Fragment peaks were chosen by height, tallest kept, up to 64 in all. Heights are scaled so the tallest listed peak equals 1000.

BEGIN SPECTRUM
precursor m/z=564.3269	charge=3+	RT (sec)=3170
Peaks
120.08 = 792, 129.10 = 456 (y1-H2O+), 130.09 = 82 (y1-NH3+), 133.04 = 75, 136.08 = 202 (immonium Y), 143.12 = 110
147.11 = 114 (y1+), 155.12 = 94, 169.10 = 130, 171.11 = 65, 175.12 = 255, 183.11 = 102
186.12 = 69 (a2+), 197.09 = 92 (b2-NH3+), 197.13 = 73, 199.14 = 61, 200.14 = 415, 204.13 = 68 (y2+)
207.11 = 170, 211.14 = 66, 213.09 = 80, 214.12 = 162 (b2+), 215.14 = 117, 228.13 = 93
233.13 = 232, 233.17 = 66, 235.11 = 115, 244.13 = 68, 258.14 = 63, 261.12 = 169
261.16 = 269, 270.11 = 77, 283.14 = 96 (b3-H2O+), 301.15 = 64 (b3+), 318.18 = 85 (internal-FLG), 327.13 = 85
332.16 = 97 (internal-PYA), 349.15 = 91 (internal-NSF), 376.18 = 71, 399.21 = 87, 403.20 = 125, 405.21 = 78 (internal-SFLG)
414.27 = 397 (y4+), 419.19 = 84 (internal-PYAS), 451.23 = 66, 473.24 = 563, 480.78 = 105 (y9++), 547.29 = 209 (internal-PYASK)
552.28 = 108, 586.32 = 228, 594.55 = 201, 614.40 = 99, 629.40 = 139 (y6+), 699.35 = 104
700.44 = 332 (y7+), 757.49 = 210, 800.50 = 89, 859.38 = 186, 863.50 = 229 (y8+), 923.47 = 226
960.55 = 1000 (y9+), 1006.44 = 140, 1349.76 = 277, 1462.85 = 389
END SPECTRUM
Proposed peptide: VNSFLGIPYASKPIGK (very likely)
Monoisotopic mass: 1689.9454 Da; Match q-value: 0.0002; Protein: Family S9 non-peptidase homologue (S09 family) (A0A3Q0KMM5); Organism: Schistosoma mansoni

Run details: The sample was sourced from Schistosoma mansoni. Experimental condition: material: esophageal fragment; time: adult, 45 days after mouse infection. enzyme=trypsin.